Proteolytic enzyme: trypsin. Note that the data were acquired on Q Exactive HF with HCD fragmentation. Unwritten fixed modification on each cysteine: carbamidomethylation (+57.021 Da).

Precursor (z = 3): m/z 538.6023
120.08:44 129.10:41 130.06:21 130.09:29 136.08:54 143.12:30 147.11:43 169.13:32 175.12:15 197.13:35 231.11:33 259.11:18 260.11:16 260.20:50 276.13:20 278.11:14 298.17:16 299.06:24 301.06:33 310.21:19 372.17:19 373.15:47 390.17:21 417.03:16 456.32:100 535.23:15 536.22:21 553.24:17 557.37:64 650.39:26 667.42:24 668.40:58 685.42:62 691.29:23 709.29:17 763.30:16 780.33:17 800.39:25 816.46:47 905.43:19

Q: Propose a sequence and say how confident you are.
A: QFNYSSAMQTPVLK 99%

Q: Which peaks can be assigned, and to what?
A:
- y4, 456.32
- y5, 557.37
- y6, 685.42
- y6-NH3, 668.40
- imm(Y), 136.08
- y2, 260.20
- y7, 816.46
- b3-NH3, 373.15
- imm(F), 120.08
- y1, 147.11
- y1-H2O, 129.10
- internal-PV, 197.13
- internal-PV-CO, 169.13
- y1-NH3, 130.09
- y6-H2O, 667.42
- b4-NH3, 536.22
- b3, 390.17
- b2, 276.13
- internal-PVL, 310.21
- b3-H2O, 372.17
- b2-NH3, 259.11
- b4, 553.24
- b7-H2O, 780.33
- b6-H2O, 709.29
- internal-TPV, 298.17
- internal-MQ, 260.11
- b4-H2O, 535.23
- internal-NY, 278.11

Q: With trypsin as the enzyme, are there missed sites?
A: The peptide contains none.

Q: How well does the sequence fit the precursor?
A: The calculated m/z equals 538.6046; accordingly, the error equals -4.2 ppm.

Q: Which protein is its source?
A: Large ribosomal subunit protein uL5 (rplE, D8E049), residues 21 to 34.